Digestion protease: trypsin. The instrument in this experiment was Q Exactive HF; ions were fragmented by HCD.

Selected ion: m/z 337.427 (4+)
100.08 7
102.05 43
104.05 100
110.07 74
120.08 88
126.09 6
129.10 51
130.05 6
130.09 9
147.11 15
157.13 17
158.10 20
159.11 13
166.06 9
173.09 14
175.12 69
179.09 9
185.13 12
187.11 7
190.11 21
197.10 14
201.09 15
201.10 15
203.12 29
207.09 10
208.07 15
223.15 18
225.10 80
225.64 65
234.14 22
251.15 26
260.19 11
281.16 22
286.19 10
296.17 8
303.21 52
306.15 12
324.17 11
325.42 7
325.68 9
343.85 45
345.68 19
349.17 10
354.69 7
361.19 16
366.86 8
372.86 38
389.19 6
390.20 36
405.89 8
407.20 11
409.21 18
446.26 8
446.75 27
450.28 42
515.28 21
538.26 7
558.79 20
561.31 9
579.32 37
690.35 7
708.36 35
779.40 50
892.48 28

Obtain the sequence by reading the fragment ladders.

With m/z 337.427 and charge 4+, the precursor has a neutral mass of 1345.679 Da.

With water plus a proton (19.018) as the starting point, the y ladder from the C-terminus reads:
y1 175.12: +156.10 = R
y2 303.21: +128.09 = K
y3 450.28: +147.07 = F
y4 579.32: +129.04 = E
y5 708.36: +129.04 = E
y6 779.40: +71.04 = A
y7 892.48: +113.08 = L/I
MH+ minus the last y ion: 454.21 = a stretch of undetermined residues

That gives [gap 454.21]LAEEFKR; these steps do not settle the rest. Mass does not tell L from I, so L stands for either.

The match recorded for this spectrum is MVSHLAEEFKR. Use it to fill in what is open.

Gap 454.21 -> MVSH (454.200)
Whole peptide: calculated 1345.681 Da, measured 1345.679.

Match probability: 0.99
Peak annotations: 175.12 -> y1, 303.21 -> y2, 450.28 -> y3, 225.64 -> y3(2+), 579.32 -> y4, 708.36 -> y5, 354.69 -> y5(2+), 779.40 -> y6, 390.20 -> y6(2+), 892.48 -> y7, 446.75 -> y7(2+), 515.28 -> y8(2+), 343.85 -> y8(3+), 558.79 -> y9(2+), 372.86 -> y9(3+), 405.89 -> y10(3+), 286.19 -> y2-17, 561.31 -> y4-18, 281.16 -> y4-18(2+), 690.35 -> y5-18, 345.68 -> y5-18(2+), 203.12 -> a2, 157.13 -> int(LA-28), 159.11 -> int(VS-28), 173.09 -> int(AE-28), 185.13 -> int(LA), 187.11 -> int(VS), 197.10 -> int(SH-28), 201.09 -> int(AE), 207.09 -> int(SH-18), 223.15 -> int(HL-28), 225.10 -> int(SH), 251.15 -> int(HL), 306.15 -> int(VSH-18), 324.17 -> int(VSH), 409.21 -> int(SHLA), 102.05 -> Imm-E, 104.05 -> Imm-M, 110.07 -> Imm-H, 120.08 -> Imm-F